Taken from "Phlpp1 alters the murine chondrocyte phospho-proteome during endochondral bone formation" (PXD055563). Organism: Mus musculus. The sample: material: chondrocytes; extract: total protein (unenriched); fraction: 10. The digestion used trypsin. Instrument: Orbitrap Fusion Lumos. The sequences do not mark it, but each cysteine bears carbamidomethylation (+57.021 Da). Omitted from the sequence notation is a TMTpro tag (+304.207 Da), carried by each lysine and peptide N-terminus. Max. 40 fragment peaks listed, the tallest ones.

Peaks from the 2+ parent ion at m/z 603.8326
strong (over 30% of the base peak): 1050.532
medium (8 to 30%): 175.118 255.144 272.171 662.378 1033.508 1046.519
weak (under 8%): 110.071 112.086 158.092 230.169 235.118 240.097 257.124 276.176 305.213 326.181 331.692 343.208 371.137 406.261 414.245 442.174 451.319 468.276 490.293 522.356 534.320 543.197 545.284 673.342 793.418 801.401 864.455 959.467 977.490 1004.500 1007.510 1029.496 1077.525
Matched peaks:
* 175.118 = y1 +R
* 272.171 = y2 +P
* 343.208 = y3 +A
* 414.245 = y4 +A
* 545.284 = y5 +M
* 673.342 = y6 +Q
* 801.401 = y7 +Q
* 406.261 = b1 +T
* 534.320 = b2 +Q
* 662.378 = b3 +Q
* 793.418 = b4 +M
* 864.455 = b5 +A
* 158.092 = y1-NH3
* 255.144 = y2-NH3
* 326.181 = y3-NH3
* 112.086 = R-NH3 immonium
* 305.213 = whole tag
Interpretation: TQQMAAPR
How sure: 0.99
Modified residues: only the fixed ones
Formula: C44[13C]7H88N14[15N]2O15S
Calculated mass: 1205.6511 Da
Precursor error: -0.4 ppm
Matched intensity: 32%
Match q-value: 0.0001
Organism: Mus musculus